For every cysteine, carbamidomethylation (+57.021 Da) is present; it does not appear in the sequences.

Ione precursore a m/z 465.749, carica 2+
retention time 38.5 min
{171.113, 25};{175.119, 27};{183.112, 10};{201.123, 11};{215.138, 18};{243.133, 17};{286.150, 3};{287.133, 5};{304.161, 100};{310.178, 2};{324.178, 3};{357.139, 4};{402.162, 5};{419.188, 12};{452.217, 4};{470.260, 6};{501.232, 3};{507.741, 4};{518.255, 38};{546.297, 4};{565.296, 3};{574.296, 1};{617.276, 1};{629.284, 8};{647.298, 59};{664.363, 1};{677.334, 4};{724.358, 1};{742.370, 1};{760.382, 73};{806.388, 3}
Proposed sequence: AVIEVDER
Probability: 0.99
Formula: C39H67N11O15
Residues whose order the peaks leave open: A1-V2
Fragment assignments:
175.119: y1
304.161: y2
419.188: y3
518.255: y4
647.298: y5
760.382: y6
171.113: b2
286.150: y2-H2O
287.133: y2-NH3
402.162: y3-NH3
501.232: y4-NH3
629.284: y5-H2O
742.370: y6-H2O
215.138: internal IE-CO
243.133: internal IE

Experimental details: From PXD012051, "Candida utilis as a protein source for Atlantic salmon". In terms of species, the sample is from Salmo salar. Sample conditions: material: blood plasma. The protease used was trypsin. Tandem mass spectra were obtained on Q Exactive.